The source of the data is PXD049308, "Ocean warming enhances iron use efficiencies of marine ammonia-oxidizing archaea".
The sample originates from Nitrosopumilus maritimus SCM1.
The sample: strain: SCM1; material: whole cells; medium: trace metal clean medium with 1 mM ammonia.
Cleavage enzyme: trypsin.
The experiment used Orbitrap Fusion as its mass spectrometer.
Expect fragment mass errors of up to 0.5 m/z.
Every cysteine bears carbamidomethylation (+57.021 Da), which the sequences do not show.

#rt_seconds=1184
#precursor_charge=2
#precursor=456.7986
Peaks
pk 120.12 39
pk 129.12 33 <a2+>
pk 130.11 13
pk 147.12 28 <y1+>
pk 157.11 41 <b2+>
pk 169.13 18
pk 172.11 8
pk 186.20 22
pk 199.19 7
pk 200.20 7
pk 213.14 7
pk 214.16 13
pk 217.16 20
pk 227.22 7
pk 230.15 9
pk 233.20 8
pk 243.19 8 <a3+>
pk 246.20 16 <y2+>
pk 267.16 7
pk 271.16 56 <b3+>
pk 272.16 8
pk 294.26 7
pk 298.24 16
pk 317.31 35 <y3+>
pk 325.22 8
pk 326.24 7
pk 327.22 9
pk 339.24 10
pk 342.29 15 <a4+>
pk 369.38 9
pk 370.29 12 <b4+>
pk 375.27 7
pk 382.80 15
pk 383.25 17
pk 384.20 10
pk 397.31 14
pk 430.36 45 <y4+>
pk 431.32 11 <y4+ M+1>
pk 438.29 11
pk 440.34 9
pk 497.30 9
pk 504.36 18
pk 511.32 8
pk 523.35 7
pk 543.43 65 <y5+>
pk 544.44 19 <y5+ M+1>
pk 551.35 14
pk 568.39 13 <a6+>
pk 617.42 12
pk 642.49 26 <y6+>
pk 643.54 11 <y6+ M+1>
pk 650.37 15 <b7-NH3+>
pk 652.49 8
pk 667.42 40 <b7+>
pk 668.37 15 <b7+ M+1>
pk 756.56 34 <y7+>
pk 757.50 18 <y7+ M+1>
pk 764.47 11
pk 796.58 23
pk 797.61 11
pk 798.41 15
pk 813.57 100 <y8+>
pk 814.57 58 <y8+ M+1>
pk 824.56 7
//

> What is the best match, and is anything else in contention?
VGNVILAVK (99%)

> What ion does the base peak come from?
At m/z 813.57 the ion is y8+, which denotes the last 8 residues (GNVILAVK), charge 1+.

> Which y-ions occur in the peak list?
y1, y2, y3, y4, y5, y6, y7 and y8.